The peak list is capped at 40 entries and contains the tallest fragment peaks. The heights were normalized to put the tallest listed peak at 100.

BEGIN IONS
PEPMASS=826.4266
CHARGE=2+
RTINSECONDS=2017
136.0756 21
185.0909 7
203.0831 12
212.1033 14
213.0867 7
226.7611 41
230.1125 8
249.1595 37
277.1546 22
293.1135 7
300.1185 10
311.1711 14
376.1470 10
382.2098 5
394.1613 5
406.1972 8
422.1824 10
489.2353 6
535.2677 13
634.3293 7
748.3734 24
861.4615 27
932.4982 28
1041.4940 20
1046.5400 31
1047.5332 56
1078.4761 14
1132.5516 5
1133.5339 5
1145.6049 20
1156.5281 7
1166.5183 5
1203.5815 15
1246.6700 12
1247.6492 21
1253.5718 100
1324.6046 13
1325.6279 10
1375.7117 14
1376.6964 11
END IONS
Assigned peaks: y3 (422.1824); y4 (535.2677); y5 (634.3293); y6 (748.3734); y7 (861.4615); y8 (932.4982); y9 (1046.5400); y10 (1145.6049); y11 (1246.6700); y12 (1375.7117); b2 (277.1546); b3 (406.1972); b4-H2O (489.2353); a2 (249.1595); YE internal (293.1135); YET internal (394.1613); Imm-Y (136.0756)
Shortlist:
1) IYETVNALNVIC[Carbamidomethyl]RS (confidence 0.99)
PTMs: carbamidomethylation on C12
Monoisotopic mass: 1650.8399 Da
Error: -0.8 ppm
Share of listed intensity explained: 42%
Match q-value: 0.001
Neutral mass: 1650.839 Da
Peptide ends: one end was not made by the enzyme

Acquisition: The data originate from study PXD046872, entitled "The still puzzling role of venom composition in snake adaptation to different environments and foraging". Venoms from five sympatric pit viper species (Bothrocophias hyoprora, Bothrops taeniatus, Bothrops bilineatus smaragdinus, Bothrops brazili, Bothrops atrox) collected in the wild in the Amazon rainforest were compared. The aim was to see whether venom composition relates to arboreal versus terrestrial habitat or to species dispersal. Venom gland transcriptomes served as the database for shotgun proteomics of venoms pooled per species, each injected three times. Experimental condition: material: venom (pooled per species); extract: in-solution tryptic digest (FASP); setting: wild-caught, Amazon rainforest. Cleavage enzyme: trypsin. Instrument used: Orbitrap Exploris 480.